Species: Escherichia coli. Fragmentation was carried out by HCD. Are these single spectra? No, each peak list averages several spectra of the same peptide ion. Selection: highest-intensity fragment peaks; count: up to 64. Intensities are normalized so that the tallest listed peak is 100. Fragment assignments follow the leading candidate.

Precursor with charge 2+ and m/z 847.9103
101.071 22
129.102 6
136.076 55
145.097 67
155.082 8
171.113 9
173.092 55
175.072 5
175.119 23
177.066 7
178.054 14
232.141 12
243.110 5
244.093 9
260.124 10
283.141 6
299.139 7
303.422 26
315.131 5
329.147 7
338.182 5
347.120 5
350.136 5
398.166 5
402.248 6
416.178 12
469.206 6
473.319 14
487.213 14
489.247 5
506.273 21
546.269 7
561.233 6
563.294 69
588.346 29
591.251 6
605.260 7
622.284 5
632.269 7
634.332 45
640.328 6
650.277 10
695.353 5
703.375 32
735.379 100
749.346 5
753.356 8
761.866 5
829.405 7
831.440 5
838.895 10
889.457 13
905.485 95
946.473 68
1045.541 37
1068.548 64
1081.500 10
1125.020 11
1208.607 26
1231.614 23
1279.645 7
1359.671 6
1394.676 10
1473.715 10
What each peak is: 175.119: y1 | 232.141: y2 | 473.319: y4 | 588.346: y5 | 703.375: y6 | 889.457: y7 | 946.473: y8 | 1045.541: y9 | 1208.607: y10 | 1279.645: y11 | 640.328: y11^2 | 1394.676: y12 | 761.866: y13^2 | 173.092: b2 | 416.178: b4 | 487.213: b5 | 650.277: b6 | 749.346: b7 | 753.356: y13-17^2 | 155.082: b2-18 | 283.141: b3-18 | 398.166: b4-18 | 469.206: b5-18 | 632.269: b6-18 | 145.097: a2 | 622.284: a6 | 244.093: internal QD | 315.131: internal QDA | 350.136: internal DAY | 101.071: imm. Q | 136.076: imm. Y
Suggested sequence: ATQDAYVGWN[Deamidated]DIKGR
Est. probability: 99%
Also possible: none close
Mods: deamidation on N10 | Calculated monoisotopic mass: 1693.8060 Da | Share of listed intensity explained: 48%